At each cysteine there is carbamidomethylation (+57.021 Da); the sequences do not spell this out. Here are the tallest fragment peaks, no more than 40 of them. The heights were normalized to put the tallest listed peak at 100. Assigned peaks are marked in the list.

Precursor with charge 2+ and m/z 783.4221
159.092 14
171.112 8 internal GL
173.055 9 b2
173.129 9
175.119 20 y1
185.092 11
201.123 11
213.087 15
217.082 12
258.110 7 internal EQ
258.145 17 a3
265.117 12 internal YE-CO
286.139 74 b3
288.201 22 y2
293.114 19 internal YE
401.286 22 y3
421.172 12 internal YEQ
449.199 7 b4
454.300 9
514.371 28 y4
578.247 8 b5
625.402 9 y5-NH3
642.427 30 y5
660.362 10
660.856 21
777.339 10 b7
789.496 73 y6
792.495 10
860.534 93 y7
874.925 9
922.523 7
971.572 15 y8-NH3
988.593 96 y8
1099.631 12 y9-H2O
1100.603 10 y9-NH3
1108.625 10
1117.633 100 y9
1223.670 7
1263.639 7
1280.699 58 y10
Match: DGLYEQAFQLLLR
Chance of being right: 0.90
Runners-up: none
Chemical formula: C72H112N18O21
Calculated monoisotopic mass: 1564.8249 Da
Intensity explained: 83%
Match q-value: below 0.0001
Residues whose order the peaks leave open: D1-G2

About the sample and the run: Sample: Cricetulus griseus. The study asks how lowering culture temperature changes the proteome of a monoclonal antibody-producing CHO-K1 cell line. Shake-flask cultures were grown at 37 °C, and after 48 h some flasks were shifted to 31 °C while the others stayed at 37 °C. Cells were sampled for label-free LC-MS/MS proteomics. The sample: strain: CHO-K1 (monoclonal antibody producing); material: cells; medium: SFM-II; treatment: temperature shift to 31 °C. Enzyme used for proteolysis: trypsin. Instrument used: Orbitrap Eclipse. Fragmentation used: HCD.